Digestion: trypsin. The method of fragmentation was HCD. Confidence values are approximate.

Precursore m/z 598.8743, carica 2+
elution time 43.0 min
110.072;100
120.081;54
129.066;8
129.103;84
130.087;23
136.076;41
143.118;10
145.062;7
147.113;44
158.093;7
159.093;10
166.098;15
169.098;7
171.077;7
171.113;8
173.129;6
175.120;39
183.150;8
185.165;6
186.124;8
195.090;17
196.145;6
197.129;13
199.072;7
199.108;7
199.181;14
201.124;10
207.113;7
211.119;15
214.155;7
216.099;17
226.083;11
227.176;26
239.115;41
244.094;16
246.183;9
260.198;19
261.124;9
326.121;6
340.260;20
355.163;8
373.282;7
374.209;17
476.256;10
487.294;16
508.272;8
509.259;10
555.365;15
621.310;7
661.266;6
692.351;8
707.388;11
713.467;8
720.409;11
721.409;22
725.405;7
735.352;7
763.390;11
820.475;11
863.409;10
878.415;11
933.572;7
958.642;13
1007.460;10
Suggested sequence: HTPYIIILVK
Match confidence: 90%
Modifications: none
Explained intensity: 45%
Bonds covered: 4 of 9
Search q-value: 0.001
Neutral mass: 1195.734 Da
Residues whose order the peaks leave open: H1-T2, P3-I6
Matched peaks: imm(H) (110.072), y1-18 (129.103), y1-17 (130.087), imm(Y) (136.076), y1 (147.113), a2 (211.119), b2 (239.115), y2 (246.183), internal III (340.260), internal PYI (374.209), internal PYII (487.294), b6-18 (707.388), internal PYIIIL (713.467), b6 (725.405), b7-18 (820.475), y8 (958.642)